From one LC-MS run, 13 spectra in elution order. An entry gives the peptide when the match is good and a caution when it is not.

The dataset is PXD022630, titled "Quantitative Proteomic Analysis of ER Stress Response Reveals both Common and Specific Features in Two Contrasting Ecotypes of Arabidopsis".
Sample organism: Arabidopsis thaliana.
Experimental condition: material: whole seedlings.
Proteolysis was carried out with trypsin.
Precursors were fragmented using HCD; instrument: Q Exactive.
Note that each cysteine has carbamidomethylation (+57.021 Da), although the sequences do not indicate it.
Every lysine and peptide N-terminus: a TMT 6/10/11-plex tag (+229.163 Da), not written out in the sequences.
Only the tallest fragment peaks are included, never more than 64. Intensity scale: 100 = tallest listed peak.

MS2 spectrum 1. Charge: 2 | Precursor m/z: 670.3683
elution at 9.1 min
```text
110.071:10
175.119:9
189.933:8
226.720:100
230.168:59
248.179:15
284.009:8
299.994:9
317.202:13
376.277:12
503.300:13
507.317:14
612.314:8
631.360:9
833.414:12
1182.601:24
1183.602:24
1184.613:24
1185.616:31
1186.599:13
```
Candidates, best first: no peptide assigned

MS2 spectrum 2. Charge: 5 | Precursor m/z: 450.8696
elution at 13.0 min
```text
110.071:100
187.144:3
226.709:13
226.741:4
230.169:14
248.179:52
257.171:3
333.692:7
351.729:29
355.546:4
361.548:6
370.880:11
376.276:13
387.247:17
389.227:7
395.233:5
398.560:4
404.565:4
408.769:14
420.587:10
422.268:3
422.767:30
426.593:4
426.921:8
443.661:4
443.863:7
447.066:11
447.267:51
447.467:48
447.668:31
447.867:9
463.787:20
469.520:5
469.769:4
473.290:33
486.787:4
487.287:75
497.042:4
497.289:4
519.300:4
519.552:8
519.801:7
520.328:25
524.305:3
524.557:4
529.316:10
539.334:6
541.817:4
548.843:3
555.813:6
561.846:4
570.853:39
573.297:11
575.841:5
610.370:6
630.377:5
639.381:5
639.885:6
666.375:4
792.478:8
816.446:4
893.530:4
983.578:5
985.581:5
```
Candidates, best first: no peptide assigned

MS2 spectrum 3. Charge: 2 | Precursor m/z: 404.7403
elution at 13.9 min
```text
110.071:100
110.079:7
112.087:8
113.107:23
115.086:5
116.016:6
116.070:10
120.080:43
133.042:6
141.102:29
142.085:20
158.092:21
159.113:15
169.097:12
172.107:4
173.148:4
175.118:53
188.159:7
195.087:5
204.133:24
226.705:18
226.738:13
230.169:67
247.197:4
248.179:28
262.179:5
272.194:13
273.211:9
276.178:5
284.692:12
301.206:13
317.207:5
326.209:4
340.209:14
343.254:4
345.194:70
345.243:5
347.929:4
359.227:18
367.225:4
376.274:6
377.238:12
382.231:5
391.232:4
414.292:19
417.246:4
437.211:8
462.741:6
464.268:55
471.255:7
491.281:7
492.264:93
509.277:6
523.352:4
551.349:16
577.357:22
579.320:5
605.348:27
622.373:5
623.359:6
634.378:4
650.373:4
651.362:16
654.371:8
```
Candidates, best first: no confident match

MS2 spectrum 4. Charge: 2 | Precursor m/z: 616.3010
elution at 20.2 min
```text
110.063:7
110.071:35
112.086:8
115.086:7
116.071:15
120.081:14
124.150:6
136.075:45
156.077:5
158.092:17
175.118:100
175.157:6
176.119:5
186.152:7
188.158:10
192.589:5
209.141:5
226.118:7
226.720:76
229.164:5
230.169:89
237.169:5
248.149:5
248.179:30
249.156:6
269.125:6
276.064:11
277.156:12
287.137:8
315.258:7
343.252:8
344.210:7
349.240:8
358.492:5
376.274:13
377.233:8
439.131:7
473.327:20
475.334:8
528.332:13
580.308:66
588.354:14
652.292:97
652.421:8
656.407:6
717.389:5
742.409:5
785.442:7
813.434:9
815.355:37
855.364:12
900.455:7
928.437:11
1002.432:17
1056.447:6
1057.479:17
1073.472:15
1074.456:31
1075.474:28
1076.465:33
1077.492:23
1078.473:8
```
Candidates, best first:
* FCDYIER (confidence 0.80)
* something else (confidence 0.20)
Identified fragments: [(112.086, "R-NH3 immonium"), (120.081, "F immonium"), (136.075, "Y immonium"), (158.092, "y1-NH3"), (175.118, "y1"), (176.119, "y1 M+1"), (230.169, "tag ion"), (287.137, "y2-NH3"), (349.240, "a1"), (377.233, "b1"), (439.131, "CDY internal"), (580.308, "y4"), (652.292, "b3"), (815.355, "b4"), (855.364, "y6"), (900.455, "a5"), (928.437, "b5"), (1057.479, "b6")]

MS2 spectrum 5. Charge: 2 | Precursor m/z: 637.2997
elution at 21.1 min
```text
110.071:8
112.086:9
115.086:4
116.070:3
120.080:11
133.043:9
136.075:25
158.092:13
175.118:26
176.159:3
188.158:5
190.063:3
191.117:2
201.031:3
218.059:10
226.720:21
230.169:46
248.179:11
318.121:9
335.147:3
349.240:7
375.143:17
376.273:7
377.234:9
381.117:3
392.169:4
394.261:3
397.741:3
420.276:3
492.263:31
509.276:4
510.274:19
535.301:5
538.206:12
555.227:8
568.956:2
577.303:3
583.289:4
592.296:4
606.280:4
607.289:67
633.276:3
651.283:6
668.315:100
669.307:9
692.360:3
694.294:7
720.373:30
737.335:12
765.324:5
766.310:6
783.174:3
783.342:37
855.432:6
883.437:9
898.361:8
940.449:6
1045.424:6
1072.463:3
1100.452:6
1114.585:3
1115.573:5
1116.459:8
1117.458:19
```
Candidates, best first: not identified

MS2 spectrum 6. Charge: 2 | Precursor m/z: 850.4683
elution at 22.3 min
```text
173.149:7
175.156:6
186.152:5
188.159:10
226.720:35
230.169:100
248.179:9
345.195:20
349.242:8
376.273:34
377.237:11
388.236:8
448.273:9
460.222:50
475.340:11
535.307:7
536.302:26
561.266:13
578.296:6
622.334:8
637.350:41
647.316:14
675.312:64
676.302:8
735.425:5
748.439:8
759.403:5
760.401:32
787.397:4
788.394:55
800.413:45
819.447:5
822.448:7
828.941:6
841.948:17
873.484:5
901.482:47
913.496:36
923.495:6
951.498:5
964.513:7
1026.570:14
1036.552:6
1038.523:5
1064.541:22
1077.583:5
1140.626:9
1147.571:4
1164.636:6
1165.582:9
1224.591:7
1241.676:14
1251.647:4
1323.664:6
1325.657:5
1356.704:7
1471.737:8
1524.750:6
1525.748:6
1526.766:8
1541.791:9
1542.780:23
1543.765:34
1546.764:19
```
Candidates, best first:
* FASSLSESGEVK picked at isotope +1 (confidence 0.90)
Chemical formula: C69[13C]8H125N15[15N]2O25
Calculated monoisotopic mass: 1697.9242 Da
Identified fragments: [(230.169, "tag ion"), (349.242, "a1"), (376.273, "y1"), (377.237, "b1"), (448.273, "b2"), (475.340, "y2"), (535.307, "b3"), (622.334, "b4"), (735.425, "b5"), (748.439, "y5"), (822.448, "b6"), (923.495, "a7"), (951.498, "b7"), (964.513, "y7"), (1038.523, "b8"), (1077.583, "y8"), (1147.571, "y9-NH3"), (1164.636, "y9"), (1224.591, "b10"), (1251.647, "y10"), (1323.664, "b11")]
Probably co-isolated: DDTNILYTCK, charge 2, m/z 850.95; its peaks: b2 460.222, y2 536.302, b3 561.266, y3 637.350, b4 675.312, b5 788.394, y4 800.413, b6 901.482, y5 913.496, y6 1026.570, b7 1064.541, y7 1140.626, b8 1165.582, y8 1241.676, y9 1356.704

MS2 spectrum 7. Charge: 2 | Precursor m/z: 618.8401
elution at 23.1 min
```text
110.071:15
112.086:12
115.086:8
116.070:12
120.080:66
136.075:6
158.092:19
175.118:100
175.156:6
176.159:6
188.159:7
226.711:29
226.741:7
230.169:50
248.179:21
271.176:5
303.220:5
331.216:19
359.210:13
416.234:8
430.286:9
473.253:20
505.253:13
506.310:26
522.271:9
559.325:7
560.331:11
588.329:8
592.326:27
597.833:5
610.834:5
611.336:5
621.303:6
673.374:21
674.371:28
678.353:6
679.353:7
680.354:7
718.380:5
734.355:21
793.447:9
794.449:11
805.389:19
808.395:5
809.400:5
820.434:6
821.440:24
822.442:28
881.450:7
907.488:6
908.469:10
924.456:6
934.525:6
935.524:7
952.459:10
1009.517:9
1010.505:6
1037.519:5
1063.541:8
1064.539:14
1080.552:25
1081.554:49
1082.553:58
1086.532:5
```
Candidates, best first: no confident match

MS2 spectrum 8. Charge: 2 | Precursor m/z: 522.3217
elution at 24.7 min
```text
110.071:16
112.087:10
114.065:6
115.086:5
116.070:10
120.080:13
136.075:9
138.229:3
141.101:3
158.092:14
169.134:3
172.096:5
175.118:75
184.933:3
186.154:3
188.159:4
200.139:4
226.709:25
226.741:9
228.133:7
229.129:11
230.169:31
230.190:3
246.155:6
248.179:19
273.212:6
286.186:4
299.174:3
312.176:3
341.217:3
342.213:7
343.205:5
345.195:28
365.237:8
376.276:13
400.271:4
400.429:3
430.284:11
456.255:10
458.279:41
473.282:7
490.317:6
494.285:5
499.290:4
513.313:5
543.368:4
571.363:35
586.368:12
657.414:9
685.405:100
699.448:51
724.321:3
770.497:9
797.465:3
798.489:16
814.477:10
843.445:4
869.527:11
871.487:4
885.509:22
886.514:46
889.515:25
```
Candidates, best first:
* DLLNIAR (confidence 0.85)
* DLLNLAR (confidence 0.05)
The I/L forms fit the peaks equally well.
Chemical formula: C43[13C]4H83N12[15N]O13
Calculated monoisotopic mass: 1042.6338 Da
Precursor mass error: -4.7 ppm
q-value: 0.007
Identified fragments (first sequence): [(112.087, "R-NH3 immonium"), (158.092, "y1-NH3"), (175.118, "y1"), (200.139, "LN-CO internal"), (228.133, "LN internal"), (229.129, "y2-NH3"), (230.169, "tag ion"), (246.155, "y2"), (299.174, "NIA internal"), (341.217, "LLN internal"), (342.213, "y3-NH3"), (345.195, "b1"), (430.284, "a2"), (456.255, "y4-NH3"), (458.279, "b2"), (473.282, "y4"), (513.313, "prec-H2O++"), (543.368, "a3"), (571.363, "b3"), (586.368, "y5"), (657.414, "a4"), (685.405, "b4"), (699.448, "y6"), (770.497, "a5"), (798.489, "b5"), (869.527, "b6")]

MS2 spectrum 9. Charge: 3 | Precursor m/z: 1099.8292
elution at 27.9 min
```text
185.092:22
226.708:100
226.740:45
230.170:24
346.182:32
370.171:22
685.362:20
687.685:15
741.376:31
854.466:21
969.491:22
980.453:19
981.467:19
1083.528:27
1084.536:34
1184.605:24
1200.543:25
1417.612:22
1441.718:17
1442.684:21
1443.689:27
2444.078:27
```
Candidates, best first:
* SYGFGIDNVGSDPSANASEGYSGNYNVGNR (confidence 0.90)
Chemical formula: C137[13C]4H206N39[15N]O52
Calculated monoisotopic mass: 3296.4809 Da
Precursor mass error: -4.6 ppm
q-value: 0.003
Identified fragments: [(230.170, "tag ion"), (346.182, "y3"), (370.171, "PSAN internal"), (741.376, "b5"), (854.466, "b6"), (969.491, "b7"), (980.453, "y9"), (981.467, "y9 M+1"), (1083.528, "b8"), (1084.536, "b8 M+1"), (1200.543, "y11"), (1441.718, "b12"), (2444.078, "y24")]

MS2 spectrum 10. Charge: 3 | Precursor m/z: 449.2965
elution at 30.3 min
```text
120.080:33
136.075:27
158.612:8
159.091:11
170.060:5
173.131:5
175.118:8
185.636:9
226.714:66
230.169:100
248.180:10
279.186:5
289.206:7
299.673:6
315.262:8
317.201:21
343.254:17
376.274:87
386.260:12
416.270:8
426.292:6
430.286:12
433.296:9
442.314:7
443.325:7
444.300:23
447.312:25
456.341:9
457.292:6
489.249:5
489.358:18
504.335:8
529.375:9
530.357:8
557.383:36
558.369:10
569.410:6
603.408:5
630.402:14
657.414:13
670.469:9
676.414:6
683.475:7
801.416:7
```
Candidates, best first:
* LTLITQAK (confidence 0.95)
Chemical formula: C56[13C]8H114N12[15N]2O16
Calculated monoisotopic mass: 1344.8746 Da
Precursor mass error: -5.2 ppm
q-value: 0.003
Identified fragments: [(230.169, "tag ion"), (315.262, "a1"), (343.254, "b1"), (376.274, "y1"), (426.292, "b2-H2O"), (430.286, "y2-NH3"), (444.300, "b2"), (447.312, "y2"), (557.383, "b3"), (670.469, "b4"), (676.414, "y4")]

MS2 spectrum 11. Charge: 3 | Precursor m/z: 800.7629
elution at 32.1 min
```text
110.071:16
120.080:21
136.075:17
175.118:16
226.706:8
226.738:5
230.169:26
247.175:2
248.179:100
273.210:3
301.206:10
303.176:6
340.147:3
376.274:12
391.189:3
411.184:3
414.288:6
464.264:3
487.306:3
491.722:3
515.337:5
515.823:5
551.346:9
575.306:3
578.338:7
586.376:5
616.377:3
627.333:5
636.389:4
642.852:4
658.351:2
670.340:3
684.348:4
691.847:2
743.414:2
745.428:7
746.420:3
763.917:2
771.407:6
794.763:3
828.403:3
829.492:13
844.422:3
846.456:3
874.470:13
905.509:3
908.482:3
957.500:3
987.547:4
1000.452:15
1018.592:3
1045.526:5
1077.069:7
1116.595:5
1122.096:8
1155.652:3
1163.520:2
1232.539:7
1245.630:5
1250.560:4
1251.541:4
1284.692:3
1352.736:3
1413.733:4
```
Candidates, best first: unassigned

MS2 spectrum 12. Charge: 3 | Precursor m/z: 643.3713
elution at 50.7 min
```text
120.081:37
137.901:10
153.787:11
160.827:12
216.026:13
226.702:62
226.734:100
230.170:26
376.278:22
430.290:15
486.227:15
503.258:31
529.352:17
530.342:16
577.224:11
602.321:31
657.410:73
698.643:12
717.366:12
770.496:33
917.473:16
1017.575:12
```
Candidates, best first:
* SIVQLIQSLDVPSGSR (confidence 0.98)
Chemical formula: C81[13C]4H147N22[15N]O27
Calculated monoisotopic mass: 1927.0941 Da
Precursor mass error: -1.1 ppm
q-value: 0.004
Identified fragments: [(230.170, "tag ion"), (430.290, "b2"), (486.227, "y5-NH3"), (503.258, "y5"), (529.352, "b3"), (602.321, "y6"), (657.410, "b4"), (717.366, "y7"), (770.496, "b5"), (917.473, "y9")]

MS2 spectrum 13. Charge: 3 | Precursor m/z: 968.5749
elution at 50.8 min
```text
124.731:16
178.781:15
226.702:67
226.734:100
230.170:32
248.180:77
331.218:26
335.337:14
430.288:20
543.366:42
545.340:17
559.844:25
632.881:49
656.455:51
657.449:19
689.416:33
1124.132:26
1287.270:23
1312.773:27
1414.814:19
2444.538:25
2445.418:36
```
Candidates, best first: unassigned